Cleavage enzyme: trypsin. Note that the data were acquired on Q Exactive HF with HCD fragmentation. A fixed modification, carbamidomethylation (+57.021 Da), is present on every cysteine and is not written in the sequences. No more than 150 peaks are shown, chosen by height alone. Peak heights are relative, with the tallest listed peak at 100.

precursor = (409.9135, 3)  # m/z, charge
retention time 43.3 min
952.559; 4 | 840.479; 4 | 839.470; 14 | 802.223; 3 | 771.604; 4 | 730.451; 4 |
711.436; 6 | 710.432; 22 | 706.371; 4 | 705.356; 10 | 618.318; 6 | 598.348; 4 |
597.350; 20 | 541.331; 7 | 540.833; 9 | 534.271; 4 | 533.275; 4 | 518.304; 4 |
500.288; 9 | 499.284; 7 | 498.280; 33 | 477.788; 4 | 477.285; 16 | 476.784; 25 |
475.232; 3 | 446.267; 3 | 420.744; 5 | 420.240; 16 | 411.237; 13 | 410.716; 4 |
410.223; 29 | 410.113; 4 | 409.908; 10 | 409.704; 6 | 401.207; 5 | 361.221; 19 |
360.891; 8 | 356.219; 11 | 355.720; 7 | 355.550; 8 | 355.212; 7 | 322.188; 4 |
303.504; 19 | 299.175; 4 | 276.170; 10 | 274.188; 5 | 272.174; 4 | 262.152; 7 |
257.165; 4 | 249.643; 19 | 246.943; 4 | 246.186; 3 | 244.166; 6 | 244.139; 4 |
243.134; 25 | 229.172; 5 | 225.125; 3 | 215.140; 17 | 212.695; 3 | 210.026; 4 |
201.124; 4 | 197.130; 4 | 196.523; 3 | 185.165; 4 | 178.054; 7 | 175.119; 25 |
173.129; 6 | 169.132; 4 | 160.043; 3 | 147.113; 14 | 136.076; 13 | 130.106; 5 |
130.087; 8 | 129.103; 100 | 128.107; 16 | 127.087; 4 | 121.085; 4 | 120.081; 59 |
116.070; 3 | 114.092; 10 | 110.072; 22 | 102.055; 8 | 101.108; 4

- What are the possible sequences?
    FKIEIVHVSR (prob. 99%)

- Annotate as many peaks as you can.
  120.081 immonium F; 498.280 y4; 243.134 int(IE); 476.784 y8^2; 175.119 y1; 110.072 immonium H; 710.432 y6; 597.350 y5; 361.221 y3; 249.643 y4^2; 215.140 int(IE-CO); 477.285 y8^2 isotope; 420.240 y7^2; 839.470 y7; 356.219 int(IEI); 276.170 b2; 540.833 y9^2; 500.288 b4-H2O; 102.055 immonium E; 360.891 y9^3; 355.720 y6^2; 262.152 y2; 499.284 y4 isotope; 541.331 y9^2 isotope; 711.436 y6 isotope; 420.744 y7^2 isotope; 518.304 b4; 598.348 y5 isotope; 952.559 y8; 244.139 y2-H2O; 299.175 y5^2; 101.108 immonium K; 730.451 b6; 121.085 immonium F isotope; 840.479 y7 isotope; 477.788 y8^2 2nd isotope; 225.125 int(IE-H2O)